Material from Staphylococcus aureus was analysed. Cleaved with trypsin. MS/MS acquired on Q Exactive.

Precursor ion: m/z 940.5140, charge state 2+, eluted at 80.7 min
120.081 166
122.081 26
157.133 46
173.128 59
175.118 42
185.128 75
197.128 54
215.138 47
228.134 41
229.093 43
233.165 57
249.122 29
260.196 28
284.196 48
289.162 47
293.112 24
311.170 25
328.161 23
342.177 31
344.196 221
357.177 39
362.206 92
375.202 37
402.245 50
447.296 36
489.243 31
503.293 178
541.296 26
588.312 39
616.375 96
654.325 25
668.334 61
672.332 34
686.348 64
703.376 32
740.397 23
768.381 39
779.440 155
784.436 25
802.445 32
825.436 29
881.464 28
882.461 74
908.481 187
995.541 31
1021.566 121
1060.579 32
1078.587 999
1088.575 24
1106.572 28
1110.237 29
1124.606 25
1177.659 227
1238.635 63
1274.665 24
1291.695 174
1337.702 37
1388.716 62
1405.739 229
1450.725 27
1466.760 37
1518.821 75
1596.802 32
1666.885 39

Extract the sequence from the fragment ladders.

The neutral mass calculated from the precursor m/z 940.5140 and charge 2+ is 1879.013 Da.

y ions: C-terminus first, starting mass water plus a proton (19.018):
y1 175.118: +156.100 = R
y2 289.162: +114.044 = N
y3 402.245: +113.083 = L/I
y4 503.293: +101.048 = T
y5 616.375: +113.082 = L/I
y6 779.440: +163.065 = Y
y7 908.481: +129.041 = E
y8 1021.566: +113.085 = L/I
y9 1078.587: +57.021 = G
y10 1177.659: +99.072 = V
y11 1291.695: +114.036 = N
y12 1405.739: +114.044 = N
y13 1518.821: +113.082 = L/I
MH+ minus the last y ion: 361.20 = a gap that this step does not resolve

b ladder (N-terminus first), start = proton (1.007):
b2 215.138: +214.131 = a gap consistent with L/I + T
b3 362.206: +147.068 = F
b 703.376: +341.170 = a gap that this step does not resolve
b 802.445: +99.069 = V

So far the sequence reads <214.131>FLNNVGLEYLTLNR, with masses in place of the unread parts. Mass does not tell L from I, so L stands for either.

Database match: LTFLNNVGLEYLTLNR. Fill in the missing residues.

LT accounts for the 214.131 gap (calc. 214.132).
Total: 1879.020 Da calculated, 1879.013 Da from the precursor.

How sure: 0.99
Peaks accounted for:
  175.118 y1+
  289.162 y2+
  402.245 y3+
  503.293 y4+
  616.375 y5+
  779.440 y6+
  908.481 y7+
  1021.566 y8+
  1078.587 y9+
  1177.659 y10+
  1291.695 y11+
  1405.739 y12+
  1518.821 y13+
  215.138 b2+
  362.206 b3+
  703.376 b6+
  802.445 b7+
  1060.579 y9-H2O+
  1274.665 y11-NH3+
  1388.716 y12-NH3+
  197.128 b2-H2O+
  344.196 b3-H2O+
  686.348 b6-NH3+
  784.436 b7-H2O+
  228.134 int LN
  229.093 int NN
  249.122 int TF
  293.112 int EY
  328.161 int NNV
  342.177 int LNN
  375.202 int FLN
  489.243 int FLNN
  120.081 imm. F